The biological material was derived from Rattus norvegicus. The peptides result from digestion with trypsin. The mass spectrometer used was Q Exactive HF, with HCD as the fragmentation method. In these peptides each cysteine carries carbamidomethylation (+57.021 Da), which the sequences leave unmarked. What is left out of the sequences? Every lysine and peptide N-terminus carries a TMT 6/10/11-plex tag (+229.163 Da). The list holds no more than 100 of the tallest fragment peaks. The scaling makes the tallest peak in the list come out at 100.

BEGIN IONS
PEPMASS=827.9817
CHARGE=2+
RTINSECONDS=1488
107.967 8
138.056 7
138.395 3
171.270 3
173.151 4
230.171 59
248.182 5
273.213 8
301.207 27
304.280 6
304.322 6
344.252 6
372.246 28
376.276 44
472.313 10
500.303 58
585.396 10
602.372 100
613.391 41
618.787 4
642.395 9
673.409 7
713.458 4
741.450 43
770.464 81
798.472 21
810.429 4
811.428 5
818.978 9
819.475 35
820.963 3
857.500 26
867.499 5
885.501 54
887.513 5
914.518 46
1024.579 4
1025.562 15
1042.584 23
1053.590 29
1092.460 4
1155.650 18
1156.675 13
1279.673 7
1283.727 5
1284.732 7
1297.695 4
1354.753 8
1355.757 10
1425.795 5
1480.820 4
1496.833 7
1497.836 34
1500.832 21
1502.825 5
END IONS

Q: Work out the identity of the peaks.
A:
376.28 → y1 +K
602.37 → y3 +PE
673.41 → y4 +A
770.46 → y5 +P
857.50 → y6 +S
914.52 → y7 +G
1042.58 → y8 +Q
1155.65 → y9 +L
1283.73 → y10 +Q
1354.75 → y11 +A
301.21 → b1 +A
372.25 → b2 +A
500.30 → b3 +Q
613.39 → b4 +L
741.45 → b5 +Q
798.47 → b6 +G
885.50 → b7 +S
1053.59 → b9 +PA
1279.67 → b11 +PE
1024.58 → y8-H2O
1025.56 → y8-NH3
867.50 → b7-H2O
273.21 → a1
344.25 → a2
472.31 → a3
585.40 → a4
818.98 → precursor-H2O++
819.48 → precursor-NH3++
230.17 → whole tag
1284.73 → y10 iso1
1355.76 → y11 iso1

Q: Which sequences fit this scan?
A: AAQLQGSPAPEK (prob. 99%)

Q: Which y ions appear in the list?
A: y1, y3, y4, y5, y6, y7, y8, y9, y10 and y11.

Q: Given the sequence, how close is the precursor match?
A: Referenced to the computed m/z of 827.9801, the error is +2.0 ppm.